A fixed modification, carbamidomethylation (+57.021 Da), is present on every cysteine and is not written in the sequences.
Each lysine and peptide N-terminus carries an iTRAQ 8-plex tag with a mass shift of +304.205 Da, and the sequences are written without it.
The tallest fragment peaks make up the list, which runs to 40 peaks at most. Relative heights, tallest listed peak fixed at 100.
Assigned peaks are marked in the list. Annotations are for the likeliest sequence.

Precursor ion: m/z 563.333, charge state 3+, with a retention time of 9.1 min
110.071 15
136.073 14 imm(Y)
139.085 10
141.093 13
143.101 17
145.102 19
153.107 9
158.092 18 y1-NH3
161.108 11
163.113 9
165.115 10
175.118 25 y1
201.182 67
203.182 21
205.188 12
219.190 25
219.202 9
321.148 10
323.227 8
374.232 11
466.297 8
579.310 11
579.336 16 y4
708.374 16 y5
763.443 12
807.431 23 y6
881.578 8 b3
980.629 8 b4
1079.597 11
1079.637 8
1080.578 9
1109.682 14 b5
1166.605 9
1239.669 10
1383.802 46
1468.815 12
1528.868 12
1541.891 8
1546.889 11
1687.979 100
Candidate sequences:
  SGKVELQYR - 0.99
PTMs: only the fixed ones
Chemical formula: C61[13C]14H126N20[15N]2O21
Monoisotopic mass: 1686.9878 Da
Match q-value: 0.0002
Source protein: Mitochondrial outer membrane protein porin (Ahy_A03g010952, A0A445DP69)
Residues the ladder does not order: S1-K3, L6-Y8

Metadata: Species: Arachis hypogaea. Recorded for this sample: run type: fraction series; material: shell; extract: high-pH reversed-phase peptide fraction; itraq channels: mixed treatment conditions. Enzymatic digestion was performed using trypsin. These spectra were measured on TripleTOF 5600.